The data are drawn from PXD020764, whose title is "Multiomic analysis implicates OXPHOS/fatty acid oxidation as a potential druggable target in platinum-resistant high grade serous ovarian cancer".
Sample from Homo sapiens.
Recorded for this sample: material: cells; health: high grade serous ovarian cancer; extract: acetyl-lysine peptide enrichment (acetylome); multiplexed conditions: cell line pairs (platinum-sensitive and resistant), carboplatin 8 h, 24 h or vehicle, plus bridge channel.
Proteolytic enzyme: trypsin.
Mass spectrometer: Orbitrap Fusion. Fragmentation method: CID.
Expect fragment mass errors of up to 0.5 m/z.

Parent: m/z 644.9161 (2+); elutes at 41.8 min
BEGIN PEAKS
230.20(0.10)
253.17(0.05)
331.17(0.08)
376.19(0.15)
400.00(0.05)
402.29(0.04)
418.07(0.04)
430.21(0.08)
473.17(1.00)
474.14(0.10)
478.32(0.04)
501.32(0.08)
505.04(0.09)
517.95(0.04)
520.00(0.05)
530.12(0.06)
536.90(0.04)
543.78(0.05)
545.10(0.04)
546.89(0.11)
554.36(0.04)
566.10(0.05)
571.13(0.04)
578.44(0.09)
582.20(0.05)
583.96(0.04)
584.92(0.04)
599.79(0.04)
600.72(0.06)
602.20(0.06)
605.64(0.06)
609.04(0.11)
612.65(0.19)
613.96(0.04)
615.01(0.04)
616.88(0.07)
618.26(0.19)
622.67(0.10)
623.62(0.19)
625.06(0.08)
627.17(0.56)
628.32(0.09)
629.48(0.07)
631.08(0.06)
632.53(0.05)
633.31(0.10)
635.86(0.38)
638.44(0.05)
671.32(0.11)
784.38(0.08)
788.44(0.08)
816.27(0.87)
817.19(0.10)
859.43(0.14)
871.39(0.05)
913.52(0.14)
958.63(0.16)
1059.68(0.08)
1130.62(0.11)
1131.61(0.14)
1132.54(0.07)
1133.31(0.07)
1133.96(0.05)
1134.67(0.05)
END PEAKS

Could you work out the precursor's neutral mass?
1287.818 Da, the result of (m/z minus 1.00728) times 2.

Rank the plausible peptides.
(+229.16)-TVAK(+42.01)LEK(+229.16)
Estimated probability: 98%

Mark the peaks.
376.19 → y1
618.26 → y3
788.44 → y4
859.43 → y5
958.63 → y6
331.17 → b1
430.21 → b2
501.32 → b3
671.32 → b4
784.38 → b5
913.52 → b6
402.29 → a2
473.17 → a3
635.86 → prec-18(2+)

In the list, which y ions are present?
y1, y3, y4, y5 and y6.

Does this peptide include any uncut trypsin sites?
No, none.

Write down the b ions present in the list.
b1, b2, b3, b4, b5 and b6.